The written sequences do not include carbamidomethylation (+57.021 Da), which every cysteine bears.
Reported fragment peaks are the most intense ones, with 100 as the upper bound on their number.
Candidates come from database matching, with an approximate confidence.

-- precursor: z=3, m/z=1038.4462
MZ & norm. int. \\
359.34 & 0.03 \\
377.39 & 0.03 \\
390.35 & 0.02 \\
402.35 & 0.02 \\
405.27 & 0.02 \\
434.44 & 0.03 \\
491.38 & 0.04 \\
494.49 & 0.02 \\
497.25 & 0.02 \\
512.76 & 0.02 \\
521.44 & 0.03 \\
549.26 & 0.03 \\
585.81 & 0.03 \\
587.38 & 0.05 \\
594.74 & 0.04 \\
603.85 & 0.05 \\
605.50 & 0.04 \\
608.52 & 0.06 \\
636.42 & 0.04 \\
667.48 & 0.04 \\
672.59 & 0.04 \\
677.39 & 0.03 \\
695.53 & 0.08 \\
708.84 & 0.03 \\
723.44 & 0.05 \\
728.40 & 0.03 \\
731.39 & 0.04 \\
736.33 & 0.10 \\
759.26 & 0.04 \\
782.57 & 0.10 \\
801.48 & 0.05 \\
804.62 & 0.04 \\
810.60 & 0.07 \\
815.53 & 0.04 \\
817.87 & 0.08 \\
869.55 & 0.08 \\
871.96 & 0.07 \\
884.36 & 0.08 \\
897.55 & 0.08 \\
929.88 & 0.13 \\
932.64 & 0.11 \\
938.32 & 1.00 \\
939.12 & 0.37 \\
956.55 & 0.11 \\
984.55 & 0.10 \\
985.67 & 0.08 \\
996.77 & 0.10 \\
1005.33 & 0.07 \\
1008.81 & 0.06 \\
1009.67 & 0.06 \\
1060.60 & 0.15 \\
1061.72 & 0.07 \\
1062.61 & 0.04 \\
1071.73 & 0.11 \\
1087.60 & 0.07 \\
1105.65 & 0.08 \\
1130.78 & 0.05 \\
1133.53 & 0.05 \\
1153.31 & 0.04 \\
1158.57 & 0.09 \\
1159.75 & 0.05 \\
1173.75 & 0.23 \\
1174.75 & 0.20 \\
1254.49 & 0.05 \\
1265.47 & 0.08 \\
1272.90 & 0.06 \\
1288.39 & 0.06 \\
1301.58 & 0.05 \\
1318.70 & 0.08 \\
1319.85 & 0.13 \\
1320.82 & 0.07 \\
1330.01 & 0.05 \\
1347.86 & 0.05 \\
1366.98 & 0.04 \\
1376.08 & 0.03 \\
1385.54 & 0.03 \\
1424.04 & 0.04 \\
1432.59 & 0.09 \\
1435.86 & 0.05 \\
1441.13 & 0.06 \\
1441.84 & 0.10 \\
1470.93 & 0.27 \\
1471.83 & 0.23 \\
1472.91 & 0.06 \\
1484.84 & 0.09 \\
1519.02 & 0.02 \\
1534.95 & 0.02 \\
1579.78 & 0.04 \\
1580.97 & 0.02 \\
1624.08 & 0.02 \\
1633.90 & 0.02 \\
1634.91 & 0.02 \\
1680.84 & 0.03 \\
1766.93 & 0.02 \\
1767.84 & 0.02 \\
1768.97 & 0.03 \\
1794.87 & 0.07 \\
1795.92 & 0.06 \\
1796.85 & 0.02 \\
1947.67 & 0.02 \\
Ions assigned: [(434.44, "y4+"), (521.44, "y5+"), (608.52, "y6+"), (695.53, "y7+"), (731.39, "b7+"), (782.57, "y8+"), (801.48, "b8-NH3+"), (869.55, "y9+"), (956.55, "y10+"), (996.77, "y19-NH3++"), (1071.73, "y11+"), (1087.60, "b11-H2O+"), (1105.65, "b11+"), (1158.57, "y12+"), (1159.75, "y12+ 13C"), (1318.70, "y13+"), (1319.85, "b13+"), (1320.82, "b13+ 13C"), (1534.95, "b15+"), (1579.78, "y15+"), (1580.97, "y15+ 13C"), (1680.84, "y16+"), (1794.87, "y17+")]
Likeliest peptide: NHSSASFSSSITINTTCCSS[+27.9949]SSSSSSSLSK (20%); or NHSSASFSSSITINTTCCSSS[+27.9949]SSSSSSLSK (15%); or NHSSASFSSSITINTTCCSSSS[+27.9949]SSSSSLSK (10%); or NHSSASFSSSITINTTCCSSSSSSSS[+27.9949]SLSK (10%)
These differ only in where the modification sits.

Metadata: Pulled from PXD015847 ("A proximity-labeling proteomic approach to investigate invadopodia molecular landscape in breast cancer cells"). The biological source of the sample is Homo sapiens. Sample conditions: strain: MDA-MB-231; material: cells; extract: avidin pulldown of biotinylated proteins. Digest: trypsin. Data were collected on LTQ Orbitrap Velos. MS2 resolution: low (0.5 m/z tolerance).